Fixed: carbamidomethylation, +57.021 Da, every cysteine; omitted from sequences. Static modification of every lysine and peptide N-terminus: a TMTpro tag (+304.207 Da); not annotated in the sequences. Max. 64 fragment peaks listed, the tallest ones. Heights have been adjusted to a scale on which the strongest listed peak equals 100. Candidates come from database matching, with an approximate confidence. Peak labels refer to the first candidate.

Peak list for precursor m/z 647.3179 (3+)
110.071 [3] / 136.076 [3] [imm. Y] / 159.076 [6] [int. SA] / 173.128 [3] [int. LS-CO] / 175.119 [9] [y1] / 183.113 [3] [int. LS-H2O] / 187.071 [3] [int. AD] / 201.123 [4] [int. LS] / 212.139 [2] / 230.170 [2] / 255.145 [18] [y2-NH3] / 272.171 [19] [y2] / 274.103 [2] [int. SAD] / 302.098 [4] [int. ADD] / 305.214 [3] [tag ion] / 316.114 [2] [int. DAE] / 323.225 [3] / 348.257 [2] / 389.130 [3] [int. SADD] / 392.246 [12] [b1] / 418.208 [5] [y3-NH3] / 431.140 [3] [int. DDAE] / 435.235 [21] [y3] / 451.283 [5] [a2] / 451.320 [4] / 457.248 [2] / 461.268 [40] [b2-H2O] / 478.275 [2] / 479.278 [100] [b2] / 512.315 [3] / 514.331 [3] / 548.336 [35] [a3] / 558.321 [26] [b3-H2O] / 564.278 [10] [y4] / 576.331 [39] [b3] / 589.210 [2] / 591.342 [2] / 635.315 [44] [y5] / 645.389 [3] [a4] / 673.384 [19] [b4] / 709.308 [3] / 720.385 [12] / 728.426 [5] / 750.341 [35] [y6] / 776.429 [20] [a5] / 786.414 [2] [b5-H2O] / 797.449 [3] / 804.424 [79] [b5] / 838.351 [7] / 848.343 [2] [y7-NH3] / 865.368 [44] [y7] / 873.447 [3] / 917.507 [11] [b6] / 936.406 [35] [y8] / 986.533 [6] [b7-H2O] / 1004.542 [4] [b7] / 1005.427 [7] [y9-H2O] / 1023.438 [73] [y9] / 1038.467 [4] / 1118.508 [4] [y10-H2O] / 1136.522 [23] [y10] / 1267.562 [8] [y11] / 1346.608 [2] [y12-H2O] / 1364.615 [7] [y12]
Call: SSPPMLSADDAEYPR
How sure: 99%
Also possible: none
Cleavages seen: 14 of 14; Neutral mass: 1938.932 Da

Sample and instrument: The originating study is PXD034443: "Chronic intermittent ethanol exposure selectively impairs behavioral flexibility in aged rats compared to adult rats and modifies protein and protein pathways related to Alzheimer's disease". Derived from Rattus norvegicus. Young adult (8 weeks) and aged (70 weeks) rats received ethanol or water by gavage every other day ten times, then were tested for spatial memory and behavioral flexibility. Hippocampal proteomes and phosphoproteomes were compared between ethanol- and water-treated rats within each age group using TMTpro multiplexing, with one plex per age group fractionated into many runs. The enzyme used for digestion was trypsin. Measurements were performed with Q Exactive HF as the instrument.